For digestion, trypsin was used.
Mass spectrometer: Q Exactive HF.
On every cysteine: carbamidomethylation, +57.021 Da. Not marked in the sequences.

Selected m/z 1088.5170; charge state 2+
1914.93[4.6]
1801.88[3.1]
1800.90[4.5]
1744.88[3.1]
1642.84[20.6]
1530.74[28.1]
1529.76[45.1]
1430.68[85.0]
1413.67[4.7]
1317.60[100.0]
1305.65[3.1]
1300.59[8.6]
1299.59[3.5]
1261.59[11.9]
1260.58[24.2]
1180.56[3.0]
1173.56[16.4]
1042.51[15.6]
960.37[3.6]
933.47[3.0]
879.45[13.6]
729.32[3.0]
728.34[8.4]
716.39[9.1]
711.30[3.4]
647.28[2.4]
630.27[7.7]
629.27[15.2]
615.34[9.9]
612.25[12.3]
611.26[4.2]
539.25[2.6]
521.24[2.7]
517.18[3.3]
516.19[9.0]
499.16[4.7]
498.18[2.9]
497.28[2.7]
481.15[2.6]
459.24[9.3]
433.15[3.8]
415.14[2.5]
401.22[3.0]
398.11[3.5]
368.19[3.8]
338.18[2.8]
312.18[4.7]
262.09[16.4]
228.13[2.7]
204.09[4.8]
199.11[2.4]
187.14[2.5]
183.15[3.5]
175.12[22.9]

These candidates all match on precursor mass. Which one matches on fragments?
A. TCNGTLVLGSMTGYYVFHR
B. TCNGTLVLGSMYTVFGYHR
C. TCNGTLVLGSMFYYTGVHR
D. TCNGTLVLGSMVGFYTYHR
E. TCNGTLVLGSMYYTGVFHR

Candidate E.

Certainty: high, 99%
Identified fragments: 175.12: y1 | 262.09: b2 | 312.18: y2 | 415.14: b4-H2O | 433.15: b4 | 459.24: y3 | 516.19: b5-H2O | 517.18: b5-NH3 | 615.34: y5 | 629.27: b6-H2O | 647.28: b6 | 716.39: y6 | 728.34: b7-H2O | 729.32: b7-NH3 | 879.45: y7 | 1042.51: y8 | 1173.56: y9 | 1260.58: y10 | 1299.59: y11-H2O | 1300.59: y11-NH3 | 1317.60: y11 | 1413.67: y12-NH3 | 1430.68: y12 | 1529.76: y13 | 1642.84: y14 | 1800.90: y16 | 1914.93: y17